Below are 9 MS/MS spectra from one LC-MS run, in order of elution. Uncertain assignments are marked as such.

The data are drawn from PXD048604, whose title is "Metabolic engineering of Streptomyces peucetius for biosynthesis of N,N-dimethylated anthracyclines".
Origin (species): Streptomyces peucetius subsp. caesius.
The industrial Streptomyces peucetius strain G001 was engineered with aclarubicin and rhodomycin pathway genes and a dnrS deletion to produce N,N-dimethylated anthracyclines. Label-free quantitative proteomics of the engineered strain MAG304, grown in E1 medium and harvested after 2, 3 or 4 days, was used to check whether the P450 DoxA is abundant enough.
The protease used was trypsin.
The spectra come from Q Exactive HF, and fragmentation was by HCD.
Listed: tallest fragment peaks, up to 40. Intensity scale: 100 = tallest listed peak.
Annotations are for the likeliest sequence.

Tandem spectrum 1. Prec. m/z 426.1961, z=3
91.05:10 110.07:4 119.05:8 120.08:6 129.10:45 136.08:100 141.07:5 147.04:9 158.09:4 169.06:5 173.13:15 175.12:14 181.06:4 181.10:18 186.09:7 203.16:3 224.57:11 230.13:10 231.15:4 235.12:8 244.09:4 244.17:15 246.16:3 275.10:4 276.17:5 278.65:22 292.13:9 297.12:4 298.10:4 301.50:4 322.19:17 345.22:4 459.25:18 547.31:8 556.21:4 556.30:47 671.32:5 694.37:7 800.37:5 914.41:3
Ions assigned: y1 = 175.12; y2 = 322.19; y3 = 459.25; y3++ = 230.13; y4 = 556.30; y4++ = 278.65; y5 = 671.32; y6 = 800.37; y7 = 914.41; b2 = 292.13; y1-NH3 = 158.09; b2-NH3 = 275.10; internal AN = 186.09; internal PH = 235.12; internal NE = 244.09; H immonium = 110.07; F immonium = 120.08; Y immonium = 136.08
Proposed peptide: YQANEDPHFR
Est. probability: 0.99
Other possibilities: none found
PTMs: none; Chemical formula: C56H77N17O18; Protein: Superoxide dismutase, Ni (sodN, A0ABY6IBF2); Residues: 42-51; Order not shown by the fragments: Y1-Q2

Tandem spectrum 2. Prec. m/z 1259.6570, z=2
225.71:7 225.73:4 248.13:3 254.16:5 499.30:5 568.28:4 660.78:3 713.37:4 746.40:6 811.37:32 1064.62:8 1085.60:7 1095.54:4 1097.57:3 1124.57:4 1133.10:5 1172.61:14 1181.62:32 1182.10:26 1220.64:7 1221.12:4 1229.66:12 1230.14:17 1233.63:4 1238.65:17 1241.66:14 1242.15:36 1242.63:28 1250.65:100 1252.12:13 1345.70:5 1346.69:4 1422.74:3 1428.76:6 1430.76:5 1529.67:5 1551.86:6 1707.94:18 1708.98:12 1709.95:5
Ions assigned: y5 = 499.30; y11 = 1064.62; y16 = 1551.86; y17 = 1707.94; y22++ = 1133.10; y23++ = 1181.62; b2 = 254.16; b5 = 568.28; b7 = 811.37; b23++ = 1172.61; y22-NH3++ = 1124.57; parent-H2O++ = 1250.65
Proposed peptide: RPQGEQDRSSLAEAVVPAQGPVAR
Est. probability: 0.90
Other possibilities: none found
PTMs: none; Chemical formula: C105H176N36O36; Order not shown by the fragments: Q3-E5, Q6-D7, S9-E13, A14-Q19, G20-A23

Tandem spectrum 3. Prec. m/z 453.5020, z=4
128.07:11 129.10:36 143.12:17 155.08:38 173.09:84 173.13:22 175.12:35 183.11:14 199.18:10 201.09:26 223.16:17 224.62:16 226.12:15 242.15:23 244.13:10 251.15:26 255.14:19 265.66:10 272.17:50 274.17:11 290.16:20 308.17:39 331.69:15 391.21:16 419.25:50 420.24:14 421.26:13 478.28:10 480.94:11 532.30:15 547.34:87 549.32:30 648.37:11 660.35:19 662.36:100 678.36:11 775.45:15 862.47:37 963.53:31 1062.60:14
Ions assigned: y1 = 175.12; y2 = 272.17; y4 = 547.34; y4++ = 274.17; y5 = 662.36; y5++ = 331.69; y6 = 775.45; y7 = 862.47; y8 = 963.53; y9 = 1062.60; y12+++ = 480.94; b2 = 201.09; y2-NH3 = 255.14; y4-NH3++ = 265.66; a2 = 173.09; internal LH-CO = 223.16; internal LQ = 242.15; internal DK = 244.13; internal LH = 251.15; internal GLH = 308.17; internal GLHL = 421.26; internal HLQV = 478.28
Proposed peptide: AEGLHLQVTSIDKFPR
Est. probability: 0.99
Other possibilities: none found
PTMs: none; Chemical formula: C81H131N23O24; Protein: 2,3,4,5-tetrahydropyridine-2,6-dicarboxylate N-succinyltransferase (dapD, A0ABY6I6J4); Residues: 147-162; Order not shown by the fragments: A1-E2, G3-L4, H5-Q7, K13-F14

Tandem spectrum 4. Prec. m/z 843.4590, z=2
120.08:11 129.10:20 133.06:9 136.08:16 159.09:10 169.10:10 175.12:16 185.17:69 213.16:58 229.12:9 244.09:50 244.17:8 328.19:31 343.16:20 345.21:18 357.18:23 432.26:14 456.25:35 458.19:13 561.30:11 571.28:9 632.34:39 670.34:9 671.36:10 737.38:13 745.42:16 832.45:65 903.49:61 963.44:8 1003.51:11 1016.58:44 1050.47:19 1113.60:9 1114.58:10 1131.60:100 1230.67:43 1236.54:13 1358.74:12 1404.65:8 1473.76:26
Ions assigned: y3 = 432.26; y4 = 561.30; y5 = 632.34; y6 = 745.42; y7 = 832.45; y8 = 903.49; y9 = 1016.58; y10 = 1131.60; y11 = 1230.67; y12 = 1358.74; y13 = 1473.76; y13++ = 737.38; b2 = 213.16; b3 = 328.19; b4 = 456.25; b6 = 670.34; y1-H2O = 129.10; y10-H2O = 1113.60; y10-NH3 = 1114.58; y12-NH3++ = 671.36; a2 = 185.17; internal LD = 229.12; internal DQ = 244.09; internal DQV = 343.16; internal LDQ = 357.18; internal DQVD = 458.19
Proposed peptide: VLDQVDLASIAEREK
Est. probability: 0.99
Other possibilities: none found
PTMs: none; Chemical formula: C72H124N20O26; Order not shown by the fragments: V1-L2, R13-K15

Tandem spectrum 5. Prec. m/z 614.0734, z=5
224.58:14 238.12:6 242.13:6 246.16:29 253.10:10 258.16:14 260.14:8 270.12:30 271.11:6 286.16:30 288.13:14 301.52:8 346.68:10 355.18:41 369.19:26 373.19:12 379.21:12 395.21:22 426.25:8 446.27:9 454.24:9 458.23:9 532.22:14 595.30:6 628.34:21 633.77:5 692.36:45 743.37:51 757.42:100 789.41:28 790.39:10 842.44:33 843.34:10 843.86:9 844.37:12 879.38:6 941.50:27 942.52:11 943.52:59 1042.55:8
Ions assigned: y4 = 595.30; y5 = 692.36; y5++ = 346.68; y6 = 789.41; y6++ = 395.21; b5 = 532.22; b15++ = 843.34
Proposed peptide: AHGHEPVDC[Carbamidomethyl]GPHIYDAQDDYPPFC[Carbamidomethyl]LR
Est. probability: 0.60
Other possibilities: none found

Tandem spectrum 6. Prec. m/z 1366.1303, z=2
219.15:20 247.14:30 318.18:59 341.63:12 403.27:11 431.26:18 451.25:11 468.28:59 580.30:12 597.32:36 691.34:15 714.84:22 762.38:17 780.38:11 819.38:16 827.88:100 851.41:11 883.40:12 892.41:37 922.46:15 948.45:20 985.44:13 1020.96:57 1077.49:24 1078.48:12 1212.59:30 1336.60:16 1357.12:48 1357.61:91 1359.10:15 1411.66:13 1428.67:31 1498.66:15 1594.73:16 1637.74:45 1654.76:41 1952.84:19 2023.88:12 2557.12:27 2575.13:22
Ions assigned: y3 = 468.28; y4 = 597.32; y11 = 1212.59; y13 = 1428.67; y13++ = 714.84; y15 = 1654.76; y15++ = 827.88; y16++ = 892.41; y18++ = 985.44; y19++ = 1020.96; b2 = 247.14; b3 = 318.18; b4 = 431.26; b6 = 691.34; b7 = 762.38; b9 = 948.45; b10 = 1077.49; b24 = 2557.12; y3-NH3 = 451.25; y4-NH3 = 580.30; y6-NH3 = 780.38; y7-NH3 = 851.41; y15-NH3 = 1637.74; y16-H2O++ = 883.40; y18-NH3 = 1952.84; y19-NH3 = 2023.88; a2 = 219.15; a4 = 403.27; parent-H2O++ = 1357.12; parent-NH3++ = 1357.61
Proposed peptide: FVALMEAGEEPESEAAMAAAEEHRR
Est. probability: 0.99
Other possibilities: none found
PTMs: none; Chemical formula: C114H179N33O41S2; Order not shown by the fragments: F1-V2, M5-E6, G8-E9, P11-E12, S13-E14, A15-E21, H23-R24

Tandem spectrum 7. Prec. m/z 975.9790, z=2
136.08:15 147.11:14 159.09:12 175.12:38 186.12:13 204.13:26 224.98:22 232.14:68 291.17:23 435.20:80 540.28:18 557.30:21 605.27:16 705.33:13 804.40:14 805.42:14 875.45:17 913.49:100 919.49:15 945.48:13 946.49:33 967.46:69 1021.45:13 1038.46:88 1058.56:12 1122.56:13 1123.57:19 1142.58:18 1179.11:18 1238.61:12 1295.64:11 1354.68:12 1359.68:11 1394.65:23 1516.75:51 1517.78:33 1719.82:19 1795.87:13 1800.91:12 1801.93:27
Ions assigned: y1 = 175.12; y2 = 232.14; y5 = 557.30; y8 = 913.49; y14 = 1516.75; b3 = 435.20; b9 = 1038.46; b12 = 1394.65; b15 = 1719.82; y5-NH3 = 540.28; y12-NH3 = 1238.61; b9-NH3 = 1021.45; parent-NH3++ = 967.46; Y immonium = 136.08; W immonium = 159.09
Proposed peptide: RYDNFIGGDWVAPVEGR
Est. probability: 0.90
Other possibilities: none found
PTMs: none; Chemical formula: C88H127N25O26; Protein: Aldehyde dehydrogenase family protein (OGH68_24875, A0ABY6IBK7); Residues: 18-34; Order not shown by the fragments: R1-D3, N4-D9, W10-A12, P13-E15

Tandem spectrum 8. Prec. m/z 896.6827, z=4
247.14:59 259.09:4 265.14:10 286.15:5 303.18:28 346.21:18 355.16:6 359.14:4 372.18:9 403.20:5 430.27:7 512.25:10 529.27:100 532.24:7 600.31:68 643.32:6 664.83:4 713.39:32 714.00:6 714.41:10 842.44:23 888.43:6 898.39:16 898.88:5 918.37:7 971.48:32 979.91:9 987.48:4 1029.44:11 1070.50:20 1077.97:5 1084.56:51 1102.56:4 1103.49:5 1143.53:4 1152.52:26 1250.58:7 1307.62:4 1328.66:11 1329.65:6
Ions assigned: y2 = 303.18; y4 = 529.27; y4++ = 265.14; y5 = 600.31; y6 = 713.39; y7 = 842.44; y8 = 971.48; y9 = 1084.56; y26+++ = 987.48; b2 = 247.14; b3 = 346.21; b20++ = 1152.52; b22++ = 1250.58; y2-NH3 = 286.15; y4-NH3 = 512.25; internal EE = 259.09; internal PEQ = 355.16; internal LEE = 372.18
Proposed peptide: VFVYDC[Carbamidomethyl]PDDDGVRHVGVVC[Carbamidomethyl]NPVLEELAPEQR
Est. probability: 0.90
Other possibilities: none found
PTMs: carbamidomethylation on C6 and carbamidomethylation on C19; Chemical formula: C155H239N43O51S2; Order not shown by the fragments: V1-F2, Y4-D5, C6-N20, P21-V22, P28-E29, Q30-R31

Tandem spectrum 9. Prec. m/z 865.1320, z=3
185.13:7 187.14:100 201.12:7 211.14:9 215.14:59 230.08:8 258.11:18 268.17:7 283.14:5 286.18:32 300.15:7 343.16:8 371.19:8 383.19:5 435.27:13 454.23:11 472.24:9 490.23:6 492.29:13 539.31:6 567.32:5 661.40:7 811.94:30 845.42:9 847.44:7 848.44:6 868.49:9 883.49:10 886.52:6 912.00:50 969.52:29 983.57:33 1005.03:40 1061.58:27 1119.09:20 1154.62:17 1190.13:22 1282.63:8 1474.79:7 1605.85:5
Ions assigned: y10 = 883.49; y16++ = 811.94; y17++ = 868.49; y18++ = 912.00; y19++ = 969.52; y20++ = 1005.03; y21++ = 1061.58; y22++ = 1119.09; y23++ = 1154.62; y24++ = 1190.13; b2 = 215.14; b3 = 286.18; b5 = 472.24; y5-NH3 = 539.31; y13-NH3 = 1282.63; y16-NH3 = 1605.85; b3-H2O = 268.17; b5-H2O = 454.23; b6-H2O = 567.32; a2 = 187.14; internal LA = 185.13; internal SL = 201.12; internal LP = 211.14; internal AAD = 258.11; internal ADL = 300.15; internal LAAD = 371.19
Proposed peptide: TLAADLADSLPLIWTEGAGAAPAGRR
Est. probability: 0.90
Other possibilities: none found
PTMs: none; Chemical formula: C114H185N33O36; Protein: Mannose-6-phosphate isomerase (OGH68_13770, A0ABY6I623); Residues: 232-257; Order not shown by the fragments: T1-L2, P11-E16, G17-R26